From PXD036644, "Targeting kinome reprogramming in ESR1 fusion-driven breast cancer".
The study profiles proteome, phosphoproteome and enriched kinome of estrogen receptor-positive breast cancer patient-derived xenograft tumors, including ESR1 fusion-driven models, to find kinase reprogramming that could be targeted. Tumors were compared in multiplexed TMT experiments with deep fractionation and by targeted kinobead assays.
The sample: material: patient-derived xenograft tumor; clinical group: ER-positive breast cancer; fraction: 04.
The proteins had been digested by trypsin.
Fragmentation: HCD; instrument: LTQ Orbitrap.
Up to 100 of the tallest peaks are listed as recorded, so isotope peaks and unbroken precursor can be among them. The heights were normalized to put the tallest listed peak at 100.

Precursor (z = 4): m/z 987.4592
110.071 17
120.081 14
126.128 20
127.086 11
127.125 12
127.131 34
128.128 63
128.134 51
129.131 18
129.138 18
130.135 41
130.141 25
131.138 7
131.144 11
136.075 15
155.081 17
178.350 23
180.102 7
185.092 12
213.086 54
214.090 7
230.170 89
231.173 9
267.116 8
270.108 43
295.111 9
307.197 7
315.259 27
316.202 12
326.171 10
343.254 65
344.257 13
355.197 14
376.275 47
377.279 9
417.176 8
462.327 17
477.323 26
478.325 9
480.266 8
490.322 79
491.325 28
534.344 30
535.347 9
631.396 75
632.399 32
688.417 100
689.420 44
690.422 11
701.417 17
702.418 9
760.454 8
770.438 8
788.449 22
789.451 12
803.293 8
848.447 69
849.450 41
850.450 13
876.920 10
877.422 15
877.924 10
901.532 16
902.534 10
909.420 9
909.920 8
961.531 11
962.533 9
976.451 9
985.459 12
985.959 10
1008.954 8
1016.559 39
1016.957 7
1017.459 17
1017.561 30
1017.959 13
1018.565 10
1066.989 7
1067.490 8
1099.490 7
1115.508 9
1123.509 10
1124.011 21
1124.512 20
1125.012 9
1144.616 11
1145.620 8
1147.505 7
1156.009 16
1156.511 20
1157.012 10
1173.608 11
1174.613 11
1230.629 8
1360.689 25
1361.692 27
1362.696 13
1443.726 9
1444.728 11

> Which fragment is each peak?
688.417 -> y5, 230.170 -> tag ion, 490.322 -> b2, 631.396 -> y4, 848.447 -> y6, 343.254 -> b1, 128.128 -> tag reporter, 213.086 -> PD internal, 128.134 -> tag reporter, 376.275 -> y1, 689.420 -> y5+i, 270.108 -> GPD internal, 849.450 -> y6+i, 130.135 -> tag reporter, 1016.559 -> b7, 127.131 -> tag reporter, 632.399 -> y4+i, 1017.561 -> b7+i, 534.344 -> y3, 491.325 -> b2+i, 1361.692 -> b10+i, 315.259 -> a1, 477.323 -> y2, 1360.689 -> b10, 130.141 -> tag reporter, 788.449 -> b5, 1124.011 -> y18^2+i, 126.128 -> tag reporter, 1124.512 -> y18^2+2i, 129.138 -> tag reporter, 129.131 -> tag reporter, 462.327 -> a2, 701.417 -> b4, 155.081 -> GP internal, 1017.459 -> b16^2+i, 110.071 -> imm H, 901.532 -> b6, 136.075 -> imm Y, 120.081 -> imm F, 1362.696 -> b10+2i, 850.450 -> y6+2i, 344.257 -> b1+i, 1017.959 -> b16^2+2i, 185.092 -> PD-CO internal, 789.451 -> b5+i, 316.202 -> y4^2, 127.125 -> tag reporter, 961.531 -> y7, 1173.608 -> y9, 1174.613 -> y9+i, 690.422 -> y5+2i, 131.144 -> tag reporter, 127.086 -> GP-CO internal, 1144.616 -> b8, 1444.728 -> b11-CH4SO+i, 1018.565 -> b7+2i, 326.171 -> PDI internal, 902.534 -> b6+i, 1123.509 -> y18^2, 377.279 -> y1+i, 295.111 -> M[Oxidation]F internal, 1125.012 -> y18^2+3i, 962.533 -> y7+i, 231.173 -> tag ion+i, 702.418 -> b4+i, 535.347 -> y3+i, 1443.726 -> b11-CH4SO, 478.325 -> y2+i, 1145.620 -> b8+i, 267.116 -> M[Oxidation]F-CO internal, 1230.629 -> y10, 770.438 -> b5-H2O, 760.454 -> a5, 417.176 -> FGPD internal, 214.090 -> PD internal+i, 307.197 -> y4-H2O^2, 1016.957 -> b16^2, 131.138 -> tag reporter

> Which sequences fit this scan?
[TMT6plex]-LFPNSLDQTDM[Oxidation]HGDSEYNIM[Oxidation]FGPDIC[Carbamidomethyl]GPGTK[TMT6plex]
Confidence in the match: 0.99

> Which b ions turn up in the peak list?
b1, b2, b4, b5, b6, b7, b8, b10 and b16.